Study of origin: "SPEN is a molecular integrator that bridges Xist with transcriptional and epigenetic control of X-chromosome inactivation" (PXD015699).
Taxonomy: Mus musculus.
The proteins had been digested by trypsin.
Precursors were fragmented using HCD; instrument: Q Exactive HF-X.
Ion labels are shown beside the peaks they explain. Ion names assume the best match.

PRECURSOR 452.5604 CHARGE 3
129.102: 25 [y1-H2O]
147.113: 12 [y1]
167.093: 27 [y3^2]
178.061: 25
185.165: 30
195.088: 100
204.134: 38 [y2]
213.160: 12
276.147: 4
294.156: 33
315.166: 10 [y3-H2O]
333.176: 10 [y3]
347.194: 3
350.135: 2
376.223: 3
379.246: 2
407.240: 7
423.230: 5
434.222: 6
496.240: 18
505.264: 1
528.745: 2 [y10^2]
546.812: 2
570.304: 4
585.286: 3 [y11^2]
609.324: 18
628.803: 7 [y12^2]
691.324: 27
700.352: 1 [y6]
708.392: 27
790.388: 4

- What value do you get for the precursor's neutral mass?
  1354.659 Da. Working: subtract the proton mass 1.00728 from the m/z, then multiply by 3.

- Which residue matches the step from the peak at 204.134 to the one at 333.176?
  That is a gap of 129.042, so it matches glutamate (E) (residue mass 129.043).

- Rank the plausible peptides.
  VSISPGDHVMEGK, probability 99%
Probably co-isolated: GHVIYEGK [z=2] - 195.09 b2 | 294.16 b3 | 407.24 b4 | 496.24 y4 | 570.30 b5 | 609.32 y5 | 708.39 y6